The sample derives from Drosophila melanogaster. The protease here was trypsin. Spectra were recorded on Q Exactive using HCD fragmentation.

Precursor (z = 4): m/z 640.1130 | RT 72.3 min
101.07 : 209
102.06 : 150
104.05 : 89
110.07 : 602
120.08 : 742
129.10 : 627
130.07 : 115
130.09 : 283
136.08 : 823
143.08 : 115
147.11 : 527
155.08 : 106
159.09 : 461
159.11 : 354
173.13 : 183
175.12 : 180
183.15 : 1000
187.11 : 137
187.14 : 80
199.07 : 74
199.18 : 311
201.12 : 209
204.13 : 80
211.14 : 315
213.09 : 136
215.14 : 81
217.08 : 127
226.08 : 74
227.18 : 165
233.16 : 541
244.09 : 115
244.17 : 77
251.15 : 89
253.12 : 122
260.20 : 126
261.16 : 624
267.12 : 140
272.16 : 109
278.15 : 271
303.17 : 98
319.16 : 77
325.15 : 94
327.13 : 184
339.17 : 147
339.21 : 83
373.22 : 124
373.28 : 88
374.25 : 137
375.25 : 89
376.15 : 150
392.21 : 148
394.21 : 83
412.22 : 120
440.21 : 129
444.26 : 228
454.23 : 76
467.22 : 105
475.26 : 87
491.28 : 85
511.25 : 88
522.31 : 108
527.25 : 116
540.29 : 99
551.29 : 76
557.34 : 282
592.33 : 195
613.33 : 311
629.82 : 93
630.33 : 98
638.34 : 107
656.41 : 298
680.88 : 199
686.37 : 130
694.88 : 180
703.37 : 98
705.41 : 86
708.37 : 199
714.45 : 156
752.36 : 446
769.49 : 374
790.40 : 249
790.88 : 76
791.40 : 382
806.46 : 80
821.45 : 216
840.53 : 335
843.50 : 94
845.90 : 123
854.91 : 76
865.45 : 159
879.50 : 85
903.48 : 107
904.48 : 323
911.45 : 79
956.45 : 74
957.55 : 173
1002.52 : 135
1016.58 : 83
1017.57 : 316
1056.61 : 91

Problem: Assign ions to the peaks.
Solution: y1 +K (147.11); y2 +L (260.20); y3 +I (373.28); y3²⁺ (187.14); y6 +NNL (714.45); y7 +E (843.50); y8 +N (957.55); y9 +V (1056.61); b3 +TGI (272.16); b5 +LH (522.31); b7 +AD (708.37); b8 +I (821.45); b12²⁺ (638.34); b13²⁺ +I (694.88); y1-H2O (129.10); y1-NH3 (130.09); b12-NH3²⁺ (629.82); b13-NH3²⁺ (686.37); a3 (244.17); imm E (102.06); imm H (110.07); b12-NH3²⁺ iso1 (630.33)

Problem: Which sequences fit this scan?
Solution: TGILHADIKPDNILVNENNLILK
Match confidence: confident

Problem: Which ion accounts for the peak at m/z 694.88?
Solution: You are looking at b13²⁺ at m/z 694.88, which corresponds to the first 13 residues (TGILHADIKPDNI), charge 2+.

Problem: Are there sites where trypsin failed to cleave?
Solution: Zero.

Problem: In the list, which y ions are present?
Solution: y1, y2, y3, y6, y7, y8 and y9.